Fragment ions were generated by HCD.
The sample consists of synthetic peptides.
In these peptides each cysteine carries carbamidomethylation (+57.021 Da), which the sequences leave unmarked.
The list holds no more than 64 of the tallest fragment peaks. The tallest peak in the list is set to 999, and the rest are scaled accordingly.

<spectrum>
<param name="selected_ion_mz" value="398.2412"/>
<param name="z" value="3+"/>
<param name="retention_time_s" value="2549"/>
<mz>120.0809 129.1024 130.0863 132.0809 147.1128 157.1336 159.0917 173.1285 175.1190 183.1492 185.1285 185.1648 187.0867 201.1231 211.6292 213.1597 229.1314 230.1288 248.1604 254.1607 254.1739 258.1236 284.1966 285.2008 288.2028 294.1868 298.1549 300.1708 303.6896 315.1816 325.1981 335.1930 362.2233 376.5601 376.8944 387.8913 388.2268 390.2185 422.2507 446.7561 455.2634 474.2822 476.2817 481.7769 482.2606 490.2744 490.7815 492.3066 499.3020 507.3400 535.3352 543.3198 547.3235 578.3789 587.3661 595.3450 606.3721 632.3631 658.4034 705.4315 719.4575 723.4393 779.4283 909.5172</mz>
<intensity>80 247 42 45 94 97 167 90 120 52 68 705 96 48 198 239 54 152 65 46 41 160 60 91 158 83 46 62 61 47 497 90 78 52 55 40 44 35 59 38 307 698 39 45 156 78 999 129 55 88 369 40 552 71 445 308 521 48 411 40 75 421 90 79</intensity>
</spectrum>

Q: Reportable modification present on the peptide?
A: None.

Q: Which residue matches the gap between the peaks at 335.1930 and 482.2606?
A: Difference 147.0676, in line with phenylalanine (F) (residue mass 147.0684).

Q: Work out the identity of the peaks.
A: 147.11 y1 +K; 248.16 y2 +T; 335.19 y3 +S; 482.26 y4 +F; 595.35 y5 +I; 723.44 y6 +K; 362.22 y6^2+; 909.52 y7 +W; 455.26 y7^2+; 490.78 y8^2+ +A; 547.32 y9^2+ +L; 213.16 b2 +VL; 284.20 b3 +A; 129.10 y1-H2O; 130.09 y1-NH3; 705.43 y6-H2O; 481.78 y8-H2O^2+; 185.16 a2; 157.13 int LA-CO; 185.13 int LA; 230.13 int AW-CO; 258.12 int AW; 315.18 int WK; 499.30 int LAWK; 120.08 immonium F

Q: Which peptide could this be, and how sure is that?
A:
  VLAWKIFSTK (near certain, 99%)

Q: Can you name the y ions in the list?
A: y1, y2, y3, y4, y5, y6, y7, y8 and y9.

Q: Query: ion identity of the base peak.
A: The signal at m/z 490.7815 is annotated y8^2+: the last 8 residues (AWKIFSTK), charge 2+.

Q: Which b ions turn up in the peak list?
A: b2 and b3.

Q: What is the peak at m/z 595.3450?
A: At m/z 595.3450: y5, corresponding to the last 5 residues (IFSTK), charge 1+.